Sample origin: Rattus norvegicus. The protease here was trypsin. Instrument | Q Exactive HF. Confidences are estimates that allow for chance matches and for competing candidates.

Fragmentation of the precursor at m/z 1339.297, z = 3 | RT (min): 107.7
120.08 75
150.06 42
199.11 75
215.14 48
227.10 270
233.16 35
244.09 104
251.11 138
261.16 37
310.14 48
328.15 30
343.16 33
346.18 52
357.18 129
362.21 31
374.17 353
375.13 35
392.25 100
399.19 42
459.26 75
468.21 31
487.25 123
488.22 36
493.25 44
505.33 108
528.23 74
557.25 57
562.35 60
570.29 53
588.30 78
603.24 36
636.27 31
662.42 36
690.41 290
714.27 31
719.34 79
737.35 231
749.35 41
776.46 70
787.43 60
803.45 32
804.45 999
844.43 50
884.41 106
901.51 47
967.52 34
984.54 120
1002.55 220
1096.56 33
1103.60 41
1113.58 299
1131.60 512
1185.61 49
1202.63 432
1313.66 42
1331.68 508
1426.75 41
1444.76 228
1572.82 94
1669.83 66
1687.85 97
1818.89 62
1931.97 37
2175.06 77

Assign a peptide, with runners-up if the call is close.
(tmtpro)-SLGQNPTEAELQDMINEVDADGNGTIDFPEFLTM, probability 0.99

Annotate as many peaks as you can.
804.45 is b5 | 1131.60 is b8 | 1331.68 is b10 | 1202.63 is b9 | 374.17 is internal FPE | 1113.58 is b8-H2O | 690.41 is b4 | 227.10 is internal PE | 737.35 is y6 | 1444.76 is b11 | 1002.55 is b7 | 251.11 is y2 | 357.18 is internal LQD | 487.25 is internal PEFL | 984.54 is b7-H2O | 505.33 is b2 | 244.09 is internal QD | 392.25 is b1 | 1687.85 is b13 | 1572.82 is b12 | 719.34 is y6-H2O | 588.30 is internal PEFLT | 2175.06 is b17 | 120.08 is immonium F | 199.11 is internal PT | 528.23 is internal PTEAE | 776.46 is a5 | 1669.83 is b13-H2O | 1818.89 is b14 | 562.35 is b3 | 787.43 is b5-NH3 | 346.18 is y3-H2O | 1185.61 is b9-NH3 | 215.14 is internal TI | 310.14 is internal PTE-H2O | 901.51 is b6 | 493.25 is y4-H2O | 1313.66 is b10-H2O | 399.19 is internal PTEA | 150.06 is y1 | 1103.60 is a8 | 1426.75 is b11-H2O | 1931.97 is b15 | 261.16 is internal FL | 662.42 is a4 | 488.22 is internal LQDM | 375.13 is internal QDM | 233.16 is internal FL-CO | 343.16 is internal NEV | 362.21 is internal FLT | 328.15 is internal PTE